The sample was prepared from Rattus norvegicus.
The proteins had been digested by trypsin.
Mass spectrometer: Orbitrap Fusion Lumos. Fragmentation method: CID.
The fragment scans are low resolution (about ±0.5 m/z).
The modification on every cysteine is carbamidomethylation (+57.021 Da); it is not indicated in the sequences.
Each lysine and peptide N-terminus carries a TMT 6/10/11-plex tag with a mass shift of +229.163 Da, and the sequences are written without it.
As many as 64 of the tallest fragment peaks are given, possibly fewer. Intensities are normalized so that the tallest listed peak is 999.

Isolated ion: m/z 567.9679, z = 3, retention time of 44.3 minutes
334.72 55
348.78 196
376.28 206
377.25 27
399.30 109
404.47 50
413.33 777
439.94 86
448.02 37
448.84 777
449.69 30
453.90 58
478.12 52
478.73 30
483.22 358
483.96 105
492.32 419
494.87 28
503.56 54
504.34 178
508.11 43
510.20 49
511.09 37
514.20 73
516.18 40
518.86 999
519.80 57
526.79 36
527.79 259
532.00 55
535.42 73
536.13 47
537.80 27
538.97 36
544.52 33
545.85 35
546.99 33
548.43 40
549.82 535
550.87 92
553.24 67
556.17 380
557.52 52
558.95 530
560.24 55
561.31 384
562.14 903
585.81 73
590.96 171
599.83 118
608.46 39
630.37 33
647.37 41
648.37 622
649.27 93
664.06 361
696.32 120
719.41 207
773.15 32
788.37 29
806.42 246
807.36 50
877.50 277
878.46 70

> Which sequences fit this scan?
SGANHEASASGQK (confidence 99%)

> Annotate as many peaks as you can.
{"376.28": "y1", "504.34": "y2", "561.31": "y3", "648.37": "y4", "719.41": "y5", "806.42": "y6", "877.50": "y7", "696.32": "b5", "348.78": "b5++", "413.33": "b6++", "448.84": "b7++", "492.32": "b8++", "527.79": "b9++", "599.83": "b11++", "664.06": "b12++", "630.37": "y4-H2O", "483.22": "b8-H2O++", "518.86": "b9-H2O++", "590.96": "b11-H2O++", "562.14": "precursor-H2O+++", "377.25": "y1 M+1", "649.27": "y4 M+1"}

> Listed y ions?
y1, y2, y3, y4, y5, y6 and y7.